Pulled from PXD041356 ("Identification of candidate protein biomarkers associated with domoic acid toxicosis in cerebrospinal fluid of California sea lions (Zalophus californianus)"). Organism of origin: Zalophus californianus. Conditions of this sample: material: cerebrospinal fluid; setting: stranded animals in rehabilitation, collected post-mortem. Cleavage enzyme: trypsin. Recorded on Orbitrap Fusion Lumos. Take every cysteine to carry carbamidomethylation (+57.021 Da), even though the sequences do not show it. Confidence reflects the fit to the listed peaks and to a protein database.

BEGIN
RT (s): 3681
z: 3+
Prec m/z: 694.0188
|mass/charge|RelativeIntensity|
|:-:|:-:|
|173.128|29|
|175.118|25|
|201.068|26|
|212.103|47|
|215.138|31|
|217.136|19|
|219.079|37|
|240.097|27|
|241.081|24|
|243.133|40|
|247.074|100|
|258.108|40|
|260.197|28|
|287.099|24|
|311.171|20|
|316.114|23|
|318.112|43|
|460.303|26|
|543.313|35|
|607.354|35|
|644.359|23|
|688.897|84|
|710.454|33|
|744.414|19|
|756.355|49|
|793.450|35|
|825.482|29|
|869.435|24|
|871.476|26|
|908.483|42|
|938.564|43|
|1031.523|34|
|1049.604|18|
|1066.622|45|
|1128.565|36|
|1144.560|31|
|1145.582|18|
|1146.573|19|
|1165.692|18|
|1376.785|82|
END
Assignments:
m/z 260.197: y2+ +LK
m/z 710.454: y6+
m/z 825.482: y7+ +D
m/z 938.564: y8+ +L
m/z 1066.622: y9+ +Q
m/z 1165.692: y10+ +V
m/z 1376.785: y12+ +PN
m/z 688.897: y12++
m/z 247.074: b2+ +MD
m/z 318.112: b3+ +A
m/z 1049.604: y9-NH3+
m/z 744.414: y13-H2O++
m/z 908.483: y16-H2O++
m/z 219.079: a2+
m/z 212.103: internal-PN
m/z 240.097: internal-EQ-H2O
m/z 258.108: internal-EQ
m/z 311.171: internal-PNV
m/z 316.114: internal-DAE
Shortlist:
1. MDAEQEPNVQLDHLSLLK (99%)
PTMs: none
Monoisotopic mass: 2079.0307 Da
Precursor error: +1.9 ppm
Cleavages seen: 9 of 17
Species: Zalophus californianus
Precursor neutral mass: 2079.035 Da